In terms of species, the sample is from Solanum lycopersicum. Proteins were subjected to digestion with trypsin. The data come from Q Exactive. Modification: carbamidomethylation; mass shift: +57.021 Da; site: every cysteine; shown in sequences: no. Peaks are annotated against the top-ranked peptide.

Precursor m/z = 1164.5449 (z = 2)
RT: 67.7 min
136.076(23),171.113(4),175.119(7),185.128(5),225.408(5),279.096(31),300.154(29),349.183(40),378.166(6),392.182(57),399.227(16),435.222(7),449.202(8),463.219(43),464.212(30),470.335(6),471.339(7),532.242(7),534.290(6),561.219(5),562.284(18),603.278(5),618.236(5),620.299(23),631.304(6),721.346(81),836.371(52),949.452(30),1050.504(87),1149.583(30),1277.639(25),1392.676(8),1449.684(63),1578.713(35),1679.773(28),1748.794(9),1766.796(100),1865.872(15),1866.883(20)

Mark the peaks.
[(175.12, "y1 +R"), (349.18, "y3 +SS"), (464.21, "y4 +D"), (620.30, "y6 +GV"), (721.35, "y7 +T"), (836.37, "y8 +D"), (949.45, "y9 +L"), (1050.50, "y10 +T"), (1149.58, "y11 +V"), (1277.64, "y12 +Q"), (1392.68, "y13 +D"), (1449.68, "y14 +G"), (1578.71, "y15 +E"), (1679.77, "y16 +T"), (1766.80, "y17 +S"), (1865.87, "y18 +V"), (279.10, "b2 +YD"), (392.18, "b3 +L"), (463.22, "b4 +A"), (562.28, "b5 +V"), (603.28, "y6-NH3"), (631.30, "b6-H2O"), (1748.79, "b17-NH3"), (435.22, "a4"), (534.29, "a5"), (171.11, "int(AV)"), (185.13, "int(LA)"), (300.15, "int(DLA)"), (399.23, "int(DLAV)"), (136.08, "Imm-Y"), (1866.88, "y18 M+1")]

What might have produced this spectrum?
YDLAVSTEGDQVTLDTGVDSSR
Certainty: 0.99

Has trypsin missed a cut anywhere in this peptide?
No site was missed.